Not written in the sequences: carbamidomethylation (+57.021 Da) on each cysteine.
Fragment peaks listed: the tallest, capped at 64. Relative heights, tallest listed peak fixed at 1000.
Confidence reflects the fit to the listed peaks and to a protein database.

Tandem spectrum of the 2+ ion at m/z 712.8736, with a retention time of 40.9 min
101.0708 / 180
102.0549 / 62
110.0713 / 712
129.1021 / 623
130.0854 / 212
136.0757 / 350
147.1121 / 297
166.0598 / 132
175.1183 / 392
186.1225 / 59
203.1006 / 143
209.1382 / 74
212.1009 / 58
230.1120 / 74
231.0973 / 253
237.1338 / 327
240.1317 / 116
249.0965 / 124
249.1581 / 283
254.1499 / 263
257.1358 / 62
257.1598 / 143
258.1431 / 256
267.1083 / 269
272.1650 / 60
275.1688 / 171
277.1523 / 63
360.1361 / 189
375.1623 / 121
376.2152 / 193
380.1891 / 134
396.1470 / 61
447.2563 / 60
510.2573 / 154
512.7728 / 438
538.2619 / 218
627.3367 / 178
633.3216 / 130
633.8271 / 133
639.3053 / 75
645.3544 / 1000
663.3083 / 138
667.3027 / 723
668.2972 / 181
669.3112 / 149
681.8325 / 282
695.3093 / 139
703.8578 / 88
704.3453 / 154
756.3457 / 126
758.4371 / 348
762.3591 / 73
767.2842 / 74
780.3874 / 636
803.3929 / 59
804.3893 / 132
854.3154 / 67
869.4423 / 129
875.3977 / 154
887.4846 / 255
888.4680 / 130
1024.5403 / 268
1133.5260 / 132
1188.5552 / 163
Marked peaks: y1 147.1121, y2 275.1688, y3 376.2152, y4 447.2563, y6 645.3544, y7 758.4371, y8 887.4846, y9 1024.5403, y9 2+ 512.7728, y11 2+ 633.8271, b3 272.1650, b5 538.2619, b6 667.3027, b7 780.3874, y1-H2O 129.1021, y1-NH3 130.0854, y2-H2O 257.1598, y2-NH3 258.1431, y6-H2O 627.3367, b3-H2O 254.1499, a6 639.3053, precursor-H2O 2+ 703.8578, precursor-NH3 2+ 704.3453, int. TQ-H2O 212.1009, int. TQ 230.1120, int. EH-H2O 249.0965, int. EH 267.1083, int. IEH 380.1891, int. EHE 396.1470, imm Q 101.0708, imm E 102.0549, imm H 110.0713
Match: ASIEHEIPTATQK - 99%
Theoretical neutral mass: 1423.7307 Da
Precursor mass error: +1.4 ppm
Share of listed intensity explained: 63%
Bond coverage: 10 of 12
Protein: Protein phosphatase 1 regulatory subunit 21 (Ppp1r21, Q3TDD9)
Protein positions: 449-461
Species: Mus musculus
Order not fixed by the main ion series: A1-S2, P8-T9

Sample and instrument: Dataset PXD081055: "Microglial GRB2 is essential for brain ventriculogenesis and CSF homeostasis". The sample material stems from Mus musculus. Sample conditions: material: whole brain; genotype: microglia-specific Grb2 knockout (Cx3cr1-Cre Grb2 fl/fl); health: hydrocephalus. Peptides were produced with trypsin as the protease. Instrument used: Q Exactive Plus. Fragmentation used: HCD.